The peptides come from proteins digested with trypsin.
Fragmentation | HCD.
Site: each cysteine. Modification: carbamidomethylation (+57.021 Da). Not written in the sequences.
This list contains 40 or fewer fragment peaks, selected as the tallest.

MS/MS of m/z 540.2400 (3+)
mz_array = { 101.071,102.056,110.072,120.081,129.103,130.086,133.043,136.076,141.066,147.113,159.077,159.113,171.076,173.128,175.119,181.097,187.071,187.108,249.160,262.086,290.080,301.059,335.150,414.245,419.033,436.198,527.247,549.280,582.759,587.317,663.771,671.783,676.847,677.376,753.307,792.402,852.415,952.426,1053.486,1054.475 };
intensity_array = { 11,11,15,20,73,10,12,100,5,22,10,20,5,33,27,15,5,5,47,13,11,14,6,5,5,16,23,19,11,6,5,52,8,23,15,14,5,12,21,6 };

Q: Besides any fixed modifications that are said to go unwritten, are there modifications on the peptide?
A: No.

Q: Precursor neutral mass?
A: 1617.698 Da, obtained as 3 × (m/z − 1.00728).

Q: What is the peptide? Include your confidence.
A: {"LYCETCDKLTCR": 0.99}

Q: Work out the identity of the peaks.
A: 102.056 = imm E | 133.043 = imm C(cam) | 136.076 = imm Y | 175.119 = y1+ | 249.160 = a2+ | 262.086 = int(TC) | 290.080 = int(CE) | 335.150 = y2+ | 436.198 = y3+ | 527.247 = y8++ | 549.280 = y4+ | 582.759 = y9-H2O++ | 671.783 = y10++ | 677.376 = y5+ | 753.307 = y11++ | 792.402 = y6+ | 952.426 = y7+ | 1053.486 = y8+

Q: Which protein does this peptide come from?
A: Transcription intermediary factor 1-alpha (TRIM24, O15164), residues 233 to 244.

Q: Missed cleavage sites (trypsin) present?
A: After K8; 1 in total.